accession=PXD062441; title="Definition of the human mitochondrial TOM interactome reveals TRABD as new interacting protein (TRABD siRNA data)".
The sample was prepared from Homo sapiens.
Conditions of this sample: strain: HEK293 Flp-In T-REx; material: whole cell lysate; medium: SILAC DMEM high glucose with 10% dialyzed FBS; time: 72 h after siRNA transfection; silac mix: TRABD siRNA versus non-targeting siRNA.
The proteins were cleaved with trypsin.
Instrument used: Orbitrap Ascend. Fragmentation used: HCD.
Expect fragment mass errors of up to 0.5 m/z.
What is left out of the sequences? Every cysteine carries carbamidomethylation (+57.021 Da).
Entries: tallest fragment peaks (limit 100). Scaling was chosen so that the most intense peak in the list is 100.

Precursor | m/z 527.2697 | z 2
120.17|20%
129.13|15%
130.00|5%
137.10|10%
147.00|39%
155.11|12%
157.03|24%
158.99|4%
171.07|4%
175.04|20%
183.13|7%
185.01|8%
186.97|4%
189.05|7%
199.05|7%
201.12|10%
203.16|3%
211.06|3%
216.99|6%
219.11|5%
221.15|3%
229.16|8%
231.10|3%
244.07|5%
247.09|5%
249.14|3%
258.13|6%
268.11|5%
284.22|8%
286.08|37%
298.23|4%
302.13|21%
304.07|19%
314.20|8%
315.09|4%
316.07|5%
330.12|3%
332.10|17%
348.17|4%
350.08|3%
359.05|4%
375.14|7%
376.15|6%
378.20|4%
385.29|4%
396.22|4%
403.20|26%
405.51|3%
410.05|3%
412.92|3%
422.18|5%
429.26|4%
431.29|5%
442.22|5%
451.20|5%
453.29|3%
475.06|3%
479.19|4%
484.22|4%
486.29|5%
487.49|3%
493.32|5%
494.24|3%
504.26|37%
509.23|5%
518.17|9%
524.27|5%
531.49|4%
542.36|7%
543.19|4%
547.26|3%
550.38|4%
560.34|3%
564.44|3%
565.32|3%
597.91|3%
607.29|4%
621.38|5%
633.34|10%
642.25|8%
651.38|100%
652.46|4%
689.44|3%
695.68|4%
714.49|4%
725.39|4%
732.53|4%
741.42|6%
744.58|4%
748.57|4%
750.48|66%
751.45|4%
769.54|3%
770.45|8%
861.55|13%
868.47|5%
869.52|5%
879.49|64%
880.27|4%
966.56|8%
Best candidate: SSEVFTTFK[Label:13C(6)15N(2)]
P(correct): 99%
Theoretical neutral mass: 1052.5270 Da
Error: -2.0 ppm
Bond coverage: 7 of 8
Measured neutral mass: 1052.525 Da
Order not fixed by the main ion series: none
Marked peaks: {"imm(F)": 120.17, "y1-H2O": 137.10, "a2": 147.00, "y1": 155.11, "b2-H2O": 157.03, "b2": 175.04, "y2-H2O": 284.22, "b3-H2O": 286.08, "y2": 302.13, "b3": 304.07, "y3 or b4": 403.20, "y4-H2O": 486.29, "y4": 504.26, "precursor-H2O++": 518.17, "y5-H2O or b6-H2O": 633.34, "y5": 651.38, "y5 isotope": 652.46, "y6": 750.48, "y6 isotope": 751.45, "y7-H2O": 861.55, "y7": 879.49, "y8": 966.56}